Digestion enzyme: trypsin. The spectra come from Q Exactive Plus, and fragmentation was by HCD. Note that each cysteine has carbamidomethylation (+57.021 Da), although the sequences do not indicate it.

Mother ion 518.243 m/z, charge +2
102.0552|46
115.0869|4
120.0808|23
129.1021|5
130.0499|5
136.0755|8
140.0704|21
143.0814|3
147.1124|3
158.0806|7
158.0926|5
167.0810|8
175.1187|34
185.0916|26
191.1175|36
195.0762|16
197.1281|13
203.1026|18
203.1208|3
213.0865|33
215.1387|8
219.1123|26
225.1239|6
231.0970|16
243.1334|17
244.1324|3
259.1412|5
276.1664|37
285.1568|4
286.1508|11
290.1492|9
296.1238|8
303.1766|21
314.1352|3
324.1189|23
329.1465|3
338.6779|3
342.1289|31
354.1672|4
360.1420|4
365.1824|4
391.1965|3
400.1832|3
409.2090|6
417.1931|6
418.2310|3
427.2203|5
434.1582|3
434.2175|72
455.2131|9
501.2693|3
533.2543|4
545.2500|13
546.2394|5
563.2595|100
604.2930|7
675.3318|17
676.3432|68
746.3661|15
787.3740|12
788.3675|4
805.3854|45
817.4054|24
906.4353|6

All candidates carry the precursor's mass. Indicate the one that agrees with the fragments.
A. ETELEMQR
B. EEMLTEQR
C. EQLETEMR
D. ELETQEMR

Pick A, ETELEMQR.

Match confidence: almost certain, 99%
Peak assignments: [(102.06, "a1+"), (158.09, "y1-NH3+"), (175.12, "y1+"), (203.10, "a2+"), (213.09, "b2-H2O+"), (215.14, "int. EL-CO"), (225.12, "int. EL-H2O"), (231.10, "b2+"), (243.13, "int. EL"), (286.15, "y2-NH3+"), (303.18, "y2+"), (338.68, "y5++"), (342.13, "b3-H2O+"), (360.14, "b3+"), (417.19, "y3-NH3+"), (434.22, "y3+"), (455.21, "b4-H2O+"), (545.25, "y4-H2O+"), (563.26, "y4+"), (676.34, "y5+"), (787.37, "y6-H2O+"), (805.39, "y6+"), (906.44, "y7+")]
Likely interfering peptide: AFAAAADAAEK (2+, m/z 518.26): y1+ 147.11, b2+ 219.11, b3+ 290.15, y4+ 418.23, y5+ 533.25, y6+ 604.29, y7+ 675.33, y8+ 746.37, y9+ 817.41